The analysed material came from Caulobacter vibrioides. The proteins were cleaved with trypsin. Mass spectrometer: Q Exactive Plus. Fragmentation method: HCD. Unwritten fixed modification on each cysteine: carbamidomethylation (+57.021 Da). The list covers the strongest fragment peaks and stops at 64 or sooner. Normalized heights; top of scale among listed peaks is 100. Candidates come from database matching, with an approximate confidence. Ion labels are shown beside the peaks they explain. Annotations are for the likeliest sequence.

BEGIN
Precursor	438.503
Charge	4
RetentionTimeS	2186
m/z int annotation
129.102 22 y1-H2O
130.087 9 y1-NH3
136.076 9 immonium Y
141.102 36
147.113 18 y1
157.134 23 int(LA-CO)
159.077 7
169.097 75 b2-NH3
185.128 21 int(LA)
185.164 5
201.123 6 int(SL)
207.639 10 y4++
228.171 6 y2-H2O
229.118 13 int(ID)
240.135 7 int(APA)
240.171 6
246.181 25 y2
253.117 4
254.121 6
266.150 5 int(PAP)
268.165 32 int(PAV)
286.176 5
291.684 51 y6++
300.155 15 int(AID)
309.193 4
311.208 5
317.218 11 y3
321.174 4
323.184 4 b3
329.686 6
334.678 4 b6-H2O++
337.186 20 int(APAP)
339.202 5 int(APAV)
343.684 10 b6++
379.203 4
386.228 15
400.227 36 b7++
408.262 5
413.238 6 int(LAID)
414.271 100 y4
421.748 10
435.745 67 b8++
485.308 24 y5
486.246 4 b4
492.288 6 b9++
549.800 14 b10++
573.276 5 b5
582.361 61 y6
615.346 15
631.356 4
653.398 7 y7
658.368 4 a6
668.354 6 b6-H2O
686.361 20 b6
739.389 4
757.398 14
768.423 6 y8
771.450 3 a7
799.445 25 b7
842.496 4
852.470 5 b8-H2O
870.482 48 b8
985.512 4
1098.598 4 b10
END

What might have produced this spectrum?
  KGHYSLLAIDAPAPAVK (high, 99%)

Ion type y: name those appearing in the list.
y1, y2, y3, y4, y5, y6, y7 and y8.